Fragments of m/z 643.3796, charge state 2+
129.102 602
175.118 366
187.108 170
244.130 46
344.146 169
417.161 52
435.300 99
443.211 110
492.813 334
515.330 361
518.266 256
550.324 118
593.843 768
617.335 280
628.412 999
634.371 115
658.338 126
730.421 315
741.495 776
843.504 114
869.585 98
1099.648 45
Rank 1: VSDDKIIQLVR
Match probability: 0.50
Alternative assignments: VSDDKIIQIVR, probability 0.50
Annotated peaks (first sequence): 175.118 (y1), 515.330 (y4), 628.412 (y5), 741.495 (y6), 869.585 (y7), 435.300 (y7++), 492.813 (y8++), 1099.648 (y9), 550.324 (y9++), 593.843 (y10++), 187.108 (b2), 417.161 (b4), 658.338 (b6), 634.371 (precursor-H2O++), 244.130 (int(DK))

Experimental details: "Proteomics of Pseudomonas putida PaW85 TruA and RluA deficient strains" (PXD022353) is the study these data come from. The biological material was derived from Pseudomonas putida KT2440. Recorded for this sample: strain: PaW85 (KT2440 isogenic); material: whole cells; genotype: wild type; medium: M9 glucose + casamino acids; time: mid-log phase. Protease for the digest: trypsin. Spectra were acquired on LTQ Orbitrap XL.